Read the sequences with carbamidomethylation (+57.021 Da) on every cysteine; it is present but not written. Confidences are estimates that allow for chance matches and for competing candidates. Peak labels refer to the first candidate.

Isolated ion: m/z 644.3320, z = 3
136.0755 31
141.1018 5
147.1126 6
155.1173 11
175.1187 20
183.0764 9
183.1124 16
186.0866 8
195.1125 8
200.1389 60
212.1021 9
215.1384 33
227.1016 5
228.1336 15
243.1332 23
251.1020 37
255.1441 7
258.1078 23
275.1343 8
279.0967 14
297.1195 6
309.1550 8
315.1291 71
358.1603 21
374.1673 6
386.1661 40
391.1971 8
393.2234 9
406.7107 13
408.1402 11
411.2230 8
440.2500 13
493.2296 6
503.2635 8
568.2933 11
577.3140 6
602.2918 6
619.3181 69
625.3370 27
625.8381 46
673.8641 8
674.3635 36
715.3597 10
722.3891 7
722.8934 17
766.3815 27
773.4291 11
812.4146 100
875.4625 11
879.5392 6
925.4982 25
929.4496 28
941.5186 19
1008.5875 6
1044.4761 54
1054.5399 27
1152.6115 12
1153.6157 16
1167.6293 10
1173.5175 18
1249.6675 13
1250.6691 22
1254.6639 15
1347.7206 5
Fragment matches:
175.12: y(1)+ +R
568.29: y(5)+
715.36: y(6)+ +F
812.41: y(7)+ +P
406.71: y(7)++
925.50: y(8)+ +L
1054.54: y(9)+ +E
1167.63: y(10)+ +L
1254.66: y(11)+ +S
228.13: b(2)+ +NL
391.20: b(3)+ +Y
619.32: y(11)-NH3++
374.17: b(3)-NH3+
200.14: a(2)+
136.08: imm. Y
Rank 1: NLYGTQSLELPFQGAHR (confident, 99%)
Molecular formula: C86H131N25O26; Explained intensity: 34%; Backbone bonds with an ion: 10 of 16; Protein match: Myelin-associated glycoprotein (Mag, P20917); Residues: 492-508; Neutral mass: 1929.974 Da

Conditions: Sample: Mus musculus. The protease used was trypsin. For these measurements the instrument was Q Exactive Plus and fragmentation was done by HCD.